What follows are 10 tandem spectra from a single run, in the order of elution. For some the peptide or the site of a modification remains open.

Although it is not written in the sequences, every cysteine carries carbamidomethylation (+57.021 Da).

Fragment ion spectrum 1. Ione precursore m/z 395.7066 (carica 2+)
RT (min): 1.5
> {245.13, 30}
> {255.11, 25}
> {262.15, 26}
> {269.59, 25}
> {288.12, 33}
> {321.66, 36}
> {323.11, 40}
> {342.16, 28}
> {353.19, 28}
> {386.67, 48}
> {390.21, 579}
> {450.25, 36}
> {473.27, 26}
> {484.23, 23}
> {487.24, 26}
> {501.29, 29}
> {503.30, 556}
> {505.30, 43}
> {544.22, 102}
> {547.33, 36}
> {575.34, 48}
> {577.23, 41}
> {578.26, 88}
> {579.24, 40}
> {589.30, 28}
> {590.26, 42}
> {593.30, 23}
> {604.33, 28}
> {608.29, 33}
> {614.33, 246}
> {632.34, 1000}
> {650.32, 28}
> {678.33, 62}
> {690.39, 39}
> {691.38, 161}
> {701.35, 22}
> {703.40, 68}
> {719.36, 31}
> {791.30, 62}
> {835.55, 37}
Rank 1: SAEIGASR
Confidence: 75%
Ions assigned: 262.15 (y2) | 390.21 (y4) | 503.30 (y5) | 632.34 (y6) | 288.12 (b3) | 245.13 (y2-17) | 614.33 (y6-18)

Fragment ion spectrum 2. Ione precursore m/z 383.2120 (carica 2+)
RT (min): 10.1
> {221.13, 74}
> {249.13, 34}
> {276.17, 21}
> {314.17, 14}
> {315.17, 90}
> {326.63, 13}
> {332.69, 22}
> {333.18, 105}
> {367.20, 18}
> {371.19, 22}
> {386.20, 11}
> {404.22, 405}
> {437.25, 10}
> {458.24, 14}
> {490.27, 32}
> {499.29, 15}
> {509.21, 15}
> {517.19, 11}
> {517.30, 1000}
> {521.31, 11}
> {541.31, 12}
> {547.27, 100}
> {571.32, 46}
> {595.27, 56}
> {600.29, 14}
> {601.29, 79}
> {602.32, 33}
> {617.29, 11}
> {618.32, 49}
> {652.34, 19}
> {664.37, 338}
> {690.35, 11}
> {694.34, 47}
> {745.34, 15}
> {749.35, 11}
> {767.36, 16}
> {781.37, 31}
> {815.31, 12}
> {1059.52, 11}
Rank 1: TFIAEGK
Confidence: 75%
Ions assigned: 333.18 (y3) | 404.22 (y4) | 517.30 (y5) | 664.37 (y6) | 332.69 (y6(2+)) | 249.13 (b2) | 315.17 (y3-18) | 499.29 (y5-18) | 221.13 (a2) | 314.17 (IAE internal) | 371.19 (IAEG internal)

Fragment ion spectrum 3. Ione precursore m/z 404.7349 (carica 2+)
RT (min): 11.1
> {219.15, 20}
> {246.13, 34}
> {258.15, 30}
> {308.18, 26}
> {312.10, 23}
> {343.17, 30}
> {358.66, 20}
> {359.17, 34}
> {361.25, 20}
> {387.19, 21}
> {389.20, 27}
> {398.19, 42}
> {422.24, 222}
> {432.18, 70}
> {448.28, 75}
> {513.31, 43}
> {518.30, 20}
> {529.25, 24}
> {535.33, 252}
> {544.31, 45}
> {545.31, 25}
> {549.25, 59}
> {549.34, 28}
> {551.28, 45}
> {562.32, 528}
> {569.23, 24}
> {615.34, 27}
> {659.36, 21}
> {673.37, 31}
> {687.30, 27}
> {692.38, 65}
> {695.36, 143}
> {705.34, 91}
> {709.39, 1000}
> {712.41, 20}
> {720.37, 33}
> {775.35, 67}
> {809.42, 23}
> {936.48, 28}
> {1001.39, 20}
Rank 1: VFNSTLK
Confidence: 75%
Ions assigned: 361.25 (y3) | 448.28 (y4) | 562.32 (y5) | 709.39 (y6) | 544.31 (y5-18) | 692.38 (y6-17) | 343.17 (b3-18) | 219.15 (a2)

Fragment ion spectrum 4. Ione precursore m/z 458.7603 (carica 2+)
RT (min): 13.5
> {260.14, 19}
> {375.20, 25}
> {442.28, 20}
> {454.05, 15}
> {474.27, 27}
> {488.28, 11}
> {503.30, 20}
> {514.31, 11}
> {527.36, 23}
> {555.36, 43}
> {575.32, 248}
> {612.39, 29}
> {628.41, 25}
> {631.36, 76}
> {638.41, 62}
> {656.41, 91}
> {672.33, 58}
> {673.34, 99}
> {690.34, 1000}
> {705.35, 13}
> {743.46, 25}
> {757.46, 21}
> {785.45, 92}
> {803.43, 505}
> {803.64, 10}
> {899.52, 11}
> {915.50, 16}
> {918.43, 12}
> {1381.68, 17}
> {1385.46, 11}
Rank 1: IIDTGIER
Confidence: 90%
Ions assigned: 474.27 (y4) | 575.32 (y5) | 690.34 (y6) | 803.43 (y7) | 672.33 (y6-18)

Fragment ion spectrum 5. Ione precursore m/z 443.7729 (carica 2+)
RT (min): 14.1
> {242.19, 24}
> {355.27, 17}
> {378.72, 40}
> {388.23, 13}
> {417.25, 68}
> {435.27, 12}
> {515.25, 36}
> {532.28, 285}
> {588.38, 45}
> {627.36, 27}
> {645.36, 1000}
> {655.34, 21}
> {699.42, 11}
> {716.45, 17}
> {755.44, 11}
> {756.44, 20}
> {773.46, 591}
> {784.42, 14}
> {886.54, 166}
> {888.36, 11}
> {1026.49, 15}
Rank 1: IKIDIER
Confidence: 90%
Ions assigned: 417.25 (y3) | 532.28 (y4) | 645.36 (y5) | 773.46 (y6) | 355.27 (b3) | 515.25 (y4-17) | 755.44 (y6-18) | 378.72 (y6-17(2+)) | 886.54 (parent)

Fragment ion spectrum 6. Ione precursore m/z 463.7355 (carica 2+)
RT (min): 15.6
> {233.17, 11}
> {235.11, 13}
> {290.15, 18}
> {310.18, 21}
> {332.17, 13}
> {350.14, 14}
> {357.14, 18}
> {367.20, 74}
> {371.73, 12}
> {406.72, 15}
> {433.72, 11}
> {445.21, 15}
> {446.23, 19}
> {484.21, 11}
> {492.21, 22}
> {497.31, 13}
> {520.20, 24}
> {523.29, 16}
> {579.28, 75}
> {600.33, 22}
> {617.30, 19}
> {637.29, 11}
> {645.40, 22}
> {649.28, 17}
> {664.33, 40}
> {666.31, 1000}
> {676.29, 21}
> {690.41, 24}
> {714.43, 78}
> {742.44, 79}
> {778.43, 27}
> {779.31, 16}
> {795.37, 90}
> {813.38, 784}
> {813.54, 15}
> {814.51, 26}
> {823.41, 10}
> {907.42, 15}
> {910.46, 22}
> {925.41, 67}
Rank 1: LFSDPGYK
Confidence: 90%
Ions assigned: 310.18 (y2) | 367.20 (y3) | 579.28 (y5) | 290.15 (y5(2+)) | 666.31 (y6) | 813.38 (y7) | 617.30 (b6) | 649.28 (y6-17) | 795.37 (y7-18) | 445.21 (b4-18) | 233.17 (a2) | 235.11 (FS internal) | 350.14 (FSD internal)

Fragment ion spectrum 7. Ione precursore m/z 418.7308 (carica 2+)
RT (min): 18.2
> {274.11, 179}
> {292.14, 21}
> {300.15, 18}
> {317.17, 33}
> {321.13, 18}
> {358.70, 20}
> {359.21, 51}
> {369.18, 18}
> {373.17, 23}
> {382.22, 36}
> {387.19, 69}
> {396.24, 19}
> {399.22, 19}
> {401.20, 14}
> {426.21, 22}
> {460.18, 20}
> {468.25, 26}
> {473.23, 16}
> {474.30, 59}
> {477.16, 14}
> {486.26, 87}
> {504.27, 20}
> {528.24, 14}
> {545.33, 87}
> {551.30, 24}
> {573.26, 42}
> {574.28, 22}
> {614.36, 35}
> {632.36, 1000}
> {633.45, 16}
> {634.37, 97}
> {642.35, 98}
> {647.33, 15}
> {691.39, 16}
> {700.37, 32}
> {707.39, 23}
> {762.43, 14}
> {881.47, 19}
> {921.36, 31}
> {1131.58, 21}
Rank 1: GFSADIVK
Confidence: 45%
Ions assigned: 474.30 (y4) | 545.33 (y5) | 632.36 (y6) | 292.14 (b3) | 614.36 (y6-18) | 460.18 (b5-18) | 573.26 (b6-18) | 300.15 (ADI internal) | 399.22 (ADIV internal)

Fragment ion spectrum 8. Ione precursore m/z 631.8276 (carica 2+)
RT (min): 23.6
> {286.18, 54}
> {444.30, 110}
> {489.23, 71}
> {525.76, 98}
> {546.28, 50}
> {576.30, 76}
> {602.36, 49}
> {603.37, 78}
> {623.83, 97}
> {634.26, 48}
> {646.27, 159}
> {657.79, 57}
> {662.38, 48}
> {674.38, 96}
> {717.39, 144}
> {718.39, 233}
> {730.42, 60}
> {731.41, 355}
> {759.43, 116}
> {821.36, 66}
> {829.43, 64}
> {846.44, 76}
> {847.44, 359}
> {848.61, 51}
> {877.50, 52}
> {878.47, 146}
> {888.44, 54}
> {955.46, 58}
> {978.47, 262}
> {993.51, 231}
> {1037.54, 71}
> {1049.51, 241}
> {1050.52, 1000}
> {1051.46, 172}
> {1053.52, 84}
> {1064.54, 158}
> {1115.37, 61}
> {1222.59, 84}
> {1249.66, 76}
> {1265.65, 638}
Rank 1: none found

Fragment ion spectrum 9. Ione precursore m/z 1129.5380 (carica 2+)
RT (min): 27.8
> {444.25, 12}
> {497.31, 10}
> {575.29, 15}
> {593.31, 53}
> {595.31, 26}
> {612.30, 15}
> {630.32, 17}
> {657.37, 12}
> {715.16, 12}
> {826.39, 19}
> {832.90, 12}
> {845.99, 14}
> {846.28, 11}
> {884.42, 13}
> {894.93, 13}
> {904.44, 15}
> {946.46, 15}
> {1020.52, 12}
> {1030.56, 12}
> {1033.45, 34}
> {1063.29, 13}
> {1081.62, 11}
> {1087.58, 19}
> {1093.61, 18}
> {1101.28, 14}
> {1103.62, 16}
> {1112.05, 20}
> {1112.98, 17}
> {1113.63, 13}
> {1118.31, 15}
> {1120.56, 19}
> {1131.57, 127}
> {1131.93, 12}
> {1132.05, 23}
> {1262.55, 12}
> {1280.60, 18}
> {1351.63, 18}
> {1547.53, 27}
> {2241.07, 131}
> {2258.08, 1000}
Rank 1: GADSSVITNTGNYASGGLPYGTR
Confidence: 60%
Ions assigned: 593.31 (y5) | 630.32 (b7) | 946.46 (b10) | 1280.60 (b13) | 1351.63 (b14) | 612.30 (b7-18) | 1120.56 (parent-18(2+))

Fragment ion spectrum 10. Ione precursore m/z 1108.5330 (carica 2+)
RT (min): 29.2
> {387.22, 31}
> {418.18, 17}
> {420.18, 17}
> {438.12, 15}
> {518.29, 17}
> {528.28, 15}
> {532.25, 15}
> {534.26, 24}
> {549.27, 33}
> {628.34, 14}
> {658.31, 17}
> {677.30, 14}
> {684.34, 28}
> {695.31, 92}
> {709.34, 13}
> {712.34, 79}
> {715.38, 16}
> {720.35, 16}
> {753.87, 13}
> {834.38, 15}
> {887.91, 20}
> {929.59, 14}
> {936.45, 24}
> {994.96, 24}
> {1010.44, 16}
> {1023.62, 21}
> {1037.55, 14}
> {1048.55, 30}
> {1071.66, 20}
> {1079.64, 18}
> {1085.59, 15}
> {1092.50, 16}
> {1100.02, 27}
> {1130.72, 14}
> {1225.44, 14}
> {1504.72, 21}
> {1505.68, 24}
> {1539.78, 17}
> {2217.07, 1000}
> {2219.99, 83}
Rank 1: no confident match

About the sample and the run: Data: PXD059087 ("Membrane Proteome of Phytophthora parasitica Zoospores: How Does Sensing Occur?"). The sample was sourced from Phytophthora nicotianae. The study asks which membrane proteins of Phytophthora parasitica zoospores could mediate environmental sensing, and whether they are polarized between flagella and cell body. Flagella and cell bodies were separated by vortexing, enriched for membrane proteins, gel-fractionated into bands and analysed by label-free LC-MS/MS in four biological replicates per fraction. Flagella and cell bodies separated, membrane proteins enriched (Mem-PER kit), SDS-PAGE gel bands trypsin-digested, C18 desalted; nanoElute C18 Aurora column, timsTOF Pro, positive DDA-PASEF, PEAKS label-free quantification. The sample: material: zoospore flagella membrane fraction; time: zoospore stage; medium: V8 liquid medium, then 2% water agar for 7 days, zoospores released in water; extract: membrane-enriched (Mem-PER), SDS-PAGE gel band in-gel tryptic digest. The proteins underwent trypsin digestion. The spectra were recorded on timsTOF Pro.